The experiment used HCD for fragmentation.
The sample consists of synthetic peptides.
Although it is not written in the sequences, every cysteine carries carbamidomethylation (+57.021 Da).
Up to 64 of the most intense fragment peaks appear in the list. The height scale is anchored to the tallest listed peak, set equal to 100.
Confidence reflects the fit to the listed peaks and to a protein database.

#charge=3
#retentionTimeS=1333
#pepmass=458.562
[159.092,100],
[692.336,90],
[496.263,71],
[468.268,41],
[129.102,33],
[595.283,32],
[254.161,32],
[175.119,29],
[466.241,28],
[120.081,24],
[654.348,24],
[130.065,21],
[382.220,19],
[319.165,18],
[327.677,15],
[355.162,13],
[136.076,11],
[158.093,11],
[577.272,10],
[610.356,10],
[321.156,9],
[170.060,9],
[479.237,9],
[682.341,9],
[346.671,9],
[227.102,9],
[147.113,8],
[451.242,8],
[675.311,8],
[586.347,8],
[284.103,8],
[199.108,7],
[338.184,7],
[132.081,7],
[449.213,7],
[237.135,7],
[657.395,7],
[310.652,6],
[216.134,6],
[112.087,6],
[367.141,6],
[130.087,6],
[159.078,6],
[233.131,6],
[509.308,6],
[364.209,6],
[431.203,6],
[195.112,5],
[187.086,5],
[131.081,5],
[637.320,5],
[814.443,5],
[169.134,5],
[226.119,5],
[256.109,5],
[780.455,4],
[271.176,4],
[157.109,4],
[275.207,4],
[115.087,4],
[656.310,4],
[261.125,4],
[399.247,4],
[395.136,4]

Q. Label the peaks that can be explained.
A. 175.119 is y1; 338.184 is y2; 466.241 is y3; 595.283 is y4; 692.336 is y5; 346.671 is y5²⁺; 254.161 is b2; 382.220 is b3; 496.263 is b4; 682.341 is b5; 157.109 is y1-H2O; 158.093 is y1-NH3; 321.156 is y2-NH3; 449.213 is y3-NH3; 577.272 is y4-H2O; 675.311 is y5-NH3; 431.203 is y6-NH3²⁺; 237.135 is b2-NH3; 364.209 is b3-H2O; 479.237 is b4-NH3; 468.268 is a4; 654.348 is a5; 199.108 is internal PE-CO; 226.119 is internal PQ; 227.102 is internal PE; 355.162 is internal PEQ; 112.087 is Imm-R-NH3; 136.076 is Imm-Y; 159.092 is Imm-W

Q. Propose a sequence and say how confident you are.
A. RPQNWPEQYR [99%]